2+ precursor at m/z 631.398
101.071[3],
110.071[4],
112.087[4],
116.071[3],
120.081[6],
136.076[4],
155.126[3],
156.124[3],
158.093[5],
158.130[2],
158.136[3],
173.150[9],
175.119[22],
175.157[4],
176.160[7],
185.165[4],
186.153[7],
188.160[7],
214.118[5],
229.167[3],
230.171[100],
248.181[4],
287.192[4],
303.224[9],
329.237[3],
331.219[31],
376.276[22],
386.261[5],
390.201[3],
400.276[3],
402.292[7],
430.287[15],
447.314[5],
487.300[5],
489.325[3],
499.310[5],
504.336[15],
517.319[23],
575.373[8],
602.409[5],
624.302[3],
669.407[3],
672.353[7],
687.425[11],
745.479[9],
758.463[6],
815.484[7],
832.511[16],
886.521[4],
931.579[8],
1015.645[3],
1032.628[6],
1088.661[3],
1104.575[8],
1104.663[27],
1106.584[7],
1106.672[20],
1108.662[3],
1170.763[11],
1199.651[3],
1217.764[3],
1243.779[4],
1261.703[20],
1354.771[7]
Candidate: [+229.1629]-TVSLGAGAK[+229.1629] [0.99]
Elemental formula: C50[13C]8H102N12[15N]2O16
Theoretical neutral mass: 1260.7807 Da
Share of listed intensity explained: 52%
Bond coverage: 7 of 8
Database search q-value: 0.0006
Species: Homo sapiens
Neutral mass: 1260.781 Da
Residues whose order the peaks leave open: L4-G5
Fragment matches: 376.276 -> y1 +K[+229.1629] | 447.314 -> y2 +A | 504.336 -> y3 +G | 575.373 -> y4 +A | 745.479 -> y6 +LG | 832.511 -> y7 +S | 931.579 -> y8 +V | 331.219 -> b1 +[+229.1629]-T | 430.287 -> b2 +V | 517.319 -> b3 +S | 687.425 -> b5 +LG | 758.463 -> b6 +A | 815.484 -> b7 +G | 886.521 -> b8 +A | 499.310 -> b3-H2O | 303.224 -> a1 | 402.292 -> a2 | 489.325 -> a3 | 230.171 -> tag ion

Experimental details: organism=Homo sapiens. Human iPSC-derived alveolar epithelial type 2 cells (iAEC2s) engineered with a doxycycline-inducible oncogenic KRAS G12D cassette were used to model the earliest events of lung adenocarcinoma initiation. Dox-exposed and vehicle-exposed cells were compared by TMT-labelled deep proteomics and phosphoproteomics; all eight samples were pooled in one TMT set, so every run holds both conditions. Sample details: strain: iPSC line with NKX2-1 GFP and SFTPC tdTomato reporters; material: iPSC-derived alveolar epithelial type 2 cells; genotype: doxycycline-inducible KRAS G12D in AAVS1; extract: whole proteome; tmt mix: doxycycline vs vehicle. The proteins were cleaved with trypsin. Which instrument? Q Exactive HF-X. These are deconvoluted peaks, so an ion of higher charge, the precursor included, can appear at its 1+ m/z.